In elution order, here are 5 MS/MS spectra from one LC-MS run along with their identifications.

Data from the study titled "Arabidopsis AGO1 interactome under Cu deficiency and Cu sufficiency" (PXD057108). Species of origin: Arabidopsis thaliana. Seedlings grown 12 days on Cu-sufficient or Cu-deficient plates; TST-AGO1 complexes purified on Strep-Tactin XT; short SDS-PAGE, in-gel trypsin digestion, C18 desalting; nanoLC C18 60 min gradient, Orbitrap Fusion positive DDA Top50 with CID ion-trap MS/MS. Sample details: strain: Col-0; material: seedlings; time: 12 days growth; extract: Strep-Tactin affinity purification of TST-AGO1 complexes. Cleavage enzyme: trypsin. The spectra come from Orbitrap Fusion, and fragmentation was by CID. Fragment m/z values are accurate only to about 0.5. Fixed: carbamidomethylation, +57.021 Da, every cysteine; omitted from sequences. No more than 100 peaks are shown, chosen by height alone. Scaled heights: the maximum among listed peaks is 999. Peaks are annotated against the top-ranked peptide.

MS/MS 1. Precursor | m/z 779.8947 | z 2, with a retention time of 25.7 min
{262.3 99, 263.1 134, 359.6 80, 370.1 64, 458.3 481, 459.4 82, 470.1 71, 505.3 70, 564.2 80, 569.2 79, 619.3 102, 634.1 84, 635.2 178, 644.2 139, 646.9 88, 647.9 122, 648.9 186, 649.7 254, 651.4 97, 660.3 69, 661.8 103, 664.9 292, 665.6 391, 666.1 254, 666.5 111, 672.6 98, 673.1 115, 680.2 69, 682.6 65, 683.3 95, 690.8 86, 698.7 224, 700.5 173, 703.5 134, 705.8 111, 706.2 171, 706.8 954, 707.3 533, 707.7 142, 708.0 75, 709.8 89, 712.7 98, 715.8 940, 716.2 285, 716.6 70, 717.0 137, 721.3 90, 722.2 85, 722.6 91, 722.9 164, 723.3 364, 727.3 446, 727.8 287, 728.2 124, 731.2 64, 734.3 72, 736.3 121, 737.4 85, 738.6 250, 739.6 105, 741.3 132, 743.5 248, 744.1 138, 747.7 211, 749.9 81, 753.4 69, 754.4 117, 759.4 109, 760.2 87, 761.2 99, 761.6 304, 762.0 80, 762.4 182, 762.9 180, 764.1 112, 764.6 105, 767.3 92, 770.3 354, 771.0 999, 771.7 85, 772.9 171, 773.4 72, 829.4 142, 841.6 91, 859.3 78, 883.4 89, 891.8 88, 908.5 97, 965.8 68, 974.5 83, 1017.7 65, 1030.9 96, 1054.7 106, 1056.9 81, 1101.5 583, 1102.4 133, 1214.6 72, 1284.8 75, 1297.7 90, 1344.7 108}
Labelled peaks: 262.3 y2 +DK; 458.3 y4 +PV; 700.5 y6 +LE; 829.4 y7 +E; 1054.7 y9 +PK; 1214.6 y10 +C; 672.6 y11^2 +E; 715.8 y12^2 +S; 505.3 b4; 859.3 b7 +PKE; 1101.5 b9 +LE; 1297.7 b11 +PV; 569.2 y5-18; 682.6 y6-18; 706.8 b12^2 or y12-18^2; 771.0 p-18^2; 459.4 y4 13C; 1102.4 b9 13C
Putative IDs:
- KSECPKELEPVDK 99%
Bond coverage: 8 of 12

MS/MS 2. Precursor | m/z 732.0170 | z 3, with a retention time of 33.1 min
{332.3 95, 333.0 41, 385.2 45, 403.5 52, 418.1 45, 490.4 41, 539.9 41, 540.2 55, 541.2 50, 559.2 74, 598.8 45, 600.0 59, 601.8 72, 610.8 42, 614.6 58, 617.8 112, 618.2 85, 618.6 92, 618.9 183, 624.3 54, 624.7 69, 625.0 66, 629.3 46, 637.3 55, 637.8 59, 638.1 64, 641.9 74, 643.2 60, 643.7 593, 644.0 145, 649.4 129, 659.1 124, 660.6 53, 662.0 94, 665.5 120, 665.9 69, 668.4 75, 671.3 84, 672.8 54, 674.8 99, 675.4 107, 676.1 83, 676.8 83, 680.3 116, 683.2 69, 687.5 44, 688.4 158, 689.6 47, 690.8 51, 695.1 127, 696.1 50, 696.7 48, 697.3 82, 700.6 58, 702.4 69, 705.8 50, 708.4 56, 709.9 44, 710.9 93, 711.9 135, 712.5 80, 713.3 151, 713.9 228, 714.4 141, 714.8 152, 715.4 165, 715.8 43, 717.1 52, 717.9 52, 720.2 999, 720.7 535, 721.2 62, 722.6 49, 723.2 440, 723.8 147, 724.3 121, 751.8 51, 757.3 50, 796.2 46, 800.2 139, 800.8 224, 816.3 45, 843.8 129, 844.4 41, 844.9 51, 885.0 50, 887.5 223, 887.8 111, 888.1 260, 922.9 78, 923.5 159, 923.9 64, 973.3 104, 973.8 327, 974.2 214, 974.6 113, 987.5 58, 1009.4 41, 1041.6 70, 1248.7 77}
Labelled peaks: 629.3 y11^2; 713.3 y13^2 +PA; 800.8 y15^2 +SS; 843.8 y16^2 +S; 887.5 y17^2 +S; 922.9 y18^2 +A; 973.8 y19^2 +T; 649.4 y19^3
Putative IDs:
- FTTASSSSPASPSYYNKPSSK 90%
Bond coverage: 7 of 20

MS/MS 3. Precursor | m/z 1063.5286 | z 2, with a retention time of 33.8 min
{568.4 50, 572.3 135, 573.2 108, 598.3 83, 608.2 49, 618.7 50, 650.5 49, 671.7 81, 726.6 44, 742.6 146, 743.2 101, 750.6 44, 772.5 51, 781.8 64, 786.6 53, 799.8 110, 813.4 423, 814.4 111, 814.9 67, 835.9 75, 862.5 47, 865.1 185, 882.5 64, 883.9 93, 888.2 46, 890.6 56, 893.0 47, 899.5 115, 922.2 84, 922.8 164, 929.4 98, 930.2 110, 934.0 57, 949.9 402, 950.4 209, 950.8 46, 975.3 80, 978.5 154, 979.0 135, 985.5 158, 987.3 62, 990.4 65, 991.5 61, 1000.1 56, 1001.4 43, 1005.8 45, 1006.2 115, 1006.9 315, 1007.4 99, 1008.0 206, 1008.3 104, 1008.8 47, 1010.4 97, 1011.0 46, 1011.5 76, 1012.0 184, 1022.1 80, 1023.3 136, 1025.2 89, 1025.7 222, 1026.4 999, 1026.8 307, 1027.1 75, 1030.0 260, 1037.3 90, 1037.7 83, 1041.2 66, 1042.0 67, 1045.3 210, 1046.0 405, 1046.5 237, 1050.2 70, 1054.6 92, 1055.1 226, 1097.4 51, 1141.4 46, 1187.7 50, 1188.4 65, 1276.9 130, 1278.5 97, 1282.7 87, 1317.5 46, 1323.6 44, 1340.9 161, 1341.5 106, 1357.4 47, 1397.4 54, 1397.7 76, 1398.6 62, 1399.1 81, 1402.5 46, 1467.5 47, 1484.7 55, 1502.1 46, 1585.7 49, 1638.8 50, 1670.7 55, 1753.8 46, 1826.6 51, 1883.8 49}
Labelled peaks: 572.3 y5; 742.6 y7 +AV; 813.4 y8 +A; 985.5 y10 +GD; 1397.7 y15; 1484.7 y16 +S; 799.8 y18^2 +GG; 978.5 y21^2 +LDE; 1141.4 b13; 1323.6 y14-17; 1054.6 p-18^2; 814.4 y8 13C; 1398.6 y15 13C
Putative IDs:
- AVLDEGGSGPGSNGDAAVATRPK 99%
Bond coverage: 8 of 22
Taxon: Arabidopsis thaliana

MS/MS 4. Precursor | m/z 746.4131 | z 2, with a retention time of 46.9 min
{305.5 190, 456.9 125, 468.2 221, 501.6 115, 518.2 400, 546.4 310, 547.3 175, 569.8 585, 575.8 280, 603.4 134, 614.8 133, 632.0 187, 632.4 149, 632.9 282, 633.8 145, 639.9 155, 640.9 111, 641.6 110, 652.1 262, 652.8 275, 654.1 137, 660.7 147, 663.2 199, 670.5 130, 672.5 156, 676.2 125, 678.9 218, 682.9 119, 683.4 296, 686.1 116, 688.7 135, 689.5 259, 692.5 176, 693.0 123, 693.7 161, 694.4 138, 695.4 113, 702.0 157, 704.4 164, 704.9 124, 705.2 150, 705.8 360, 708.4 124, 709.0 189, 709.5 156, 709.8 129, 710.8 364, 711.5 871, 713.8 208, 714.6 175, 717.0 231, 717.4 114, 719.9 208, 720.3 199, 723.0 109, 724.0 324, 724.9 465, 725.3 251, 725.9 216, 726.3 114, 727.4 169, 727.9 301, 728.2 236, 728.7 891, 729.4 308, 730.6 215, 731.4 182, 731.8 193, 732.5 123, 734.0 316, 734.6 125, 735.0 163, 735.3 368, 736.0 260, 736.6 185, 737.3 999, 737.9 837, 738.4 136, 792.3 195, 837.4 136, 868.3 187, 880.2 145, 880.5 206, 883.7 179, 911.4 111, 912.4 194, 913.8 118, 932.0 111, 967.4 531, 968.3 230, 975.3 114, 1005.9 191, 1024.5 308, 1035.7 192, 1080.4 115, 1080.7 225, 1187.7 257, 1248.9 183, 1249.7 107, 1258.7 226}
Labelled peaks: 468.2 y4; 1035.7 y9; 518.2 y9^2; 911.4 b8; 1024.5 b9 +L; 1187.7 b10 +Y; 1258.7 b11 +A; 737.3 p-18^2
Putative IDs:
- LIDDVRQALYASK 99%
Bond coverage: 5 of 12

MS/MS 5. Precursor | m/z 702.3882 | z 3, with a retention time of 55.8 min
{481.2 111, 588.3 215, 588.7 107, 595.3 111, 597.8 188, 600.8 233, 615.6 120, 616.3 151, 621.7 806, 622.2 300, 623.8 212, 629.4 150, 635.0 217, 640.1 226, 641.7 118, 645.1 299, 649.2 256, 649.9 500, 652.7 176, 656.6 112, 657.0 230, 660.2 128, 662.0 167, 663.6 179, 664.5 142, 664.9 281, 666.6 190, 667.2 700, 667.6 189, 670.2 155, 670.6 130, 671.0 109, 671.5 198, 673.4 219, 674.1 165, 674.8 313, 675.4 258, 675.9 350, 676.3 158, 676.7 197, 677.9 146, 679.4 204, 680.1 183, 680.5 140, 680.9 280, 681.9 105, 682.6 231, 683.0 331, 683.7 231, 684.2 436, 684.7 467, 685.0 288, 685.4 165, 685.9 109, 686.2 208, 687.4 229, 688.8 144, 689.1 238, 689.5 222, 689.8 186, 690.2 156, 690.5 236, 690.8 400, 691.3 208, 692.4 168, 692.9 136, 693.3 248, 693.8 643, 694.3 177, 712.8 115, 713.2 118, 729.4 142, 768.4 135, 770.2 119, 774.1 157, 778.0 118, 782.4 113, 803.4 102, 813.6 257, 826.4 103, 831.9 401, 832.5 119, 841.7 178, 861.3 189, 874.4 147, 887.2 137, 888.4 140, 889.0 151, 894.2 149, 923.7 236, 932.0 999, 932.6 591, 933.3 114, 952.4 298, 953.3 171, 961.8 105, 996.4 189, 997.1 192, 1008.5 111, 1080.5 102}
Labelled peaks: 595.3 y5; 952.4 y8 +DEL; 1080.5 y9 +K; 782.4 y13^2; 831.9 y14^2 +V; 932.0 y16^2 +SI; 621.7 y16^3; 635.0 b11^2; 813.6 b14^2 +ELD; 953.3 y8 13C
Putative IDs:
- IESIVNKQIKDELDVFSK 99%
Bond coverage: 8 of 17